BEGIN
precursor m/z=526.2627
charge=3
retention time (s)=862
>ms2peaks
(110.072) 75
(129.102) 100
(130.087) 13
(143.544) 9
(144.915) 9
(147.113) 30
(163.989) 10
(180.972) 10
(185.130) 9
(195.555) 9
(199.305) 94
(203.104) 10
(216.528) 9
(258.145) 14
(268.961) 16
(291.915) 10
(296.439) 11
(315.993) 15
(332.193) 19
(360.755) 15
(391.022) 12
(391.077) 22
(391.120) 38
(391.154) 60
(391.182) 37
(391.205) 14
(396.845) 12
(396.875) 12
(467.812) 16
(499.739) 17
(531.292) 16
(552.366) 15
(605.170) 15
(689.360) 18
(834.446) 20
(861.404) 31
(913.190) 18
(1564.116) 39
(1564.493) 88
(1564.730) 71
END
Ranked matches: {"KTTFTHGDSAAQGQK": "strong"}
Modifications: none
Elemental formula: C66H105N21O24
Mass error: +1.4 ppm
Bond coverage: 6 of 14
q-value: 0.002
Observed mass: 1575.766 Da
Order taken from the database: K1-T5, G7-D8, S9-A10, A11-Q12, G13-Q14
Marked peaks: imm. H 110.072, y1-H2O 129.102, y1-NH3 130.087, y1 147.113, y2-NH3 258.145, y3 332.193, y10++ 499.739, y5 531.292, y7 689.360, y9 861.404

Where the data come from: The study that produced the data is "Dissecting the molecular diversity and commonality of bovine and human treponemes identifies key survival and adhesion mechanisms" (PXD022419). The peptides come from proteins digested with trypsin. The peptides were measured on Q Exactive.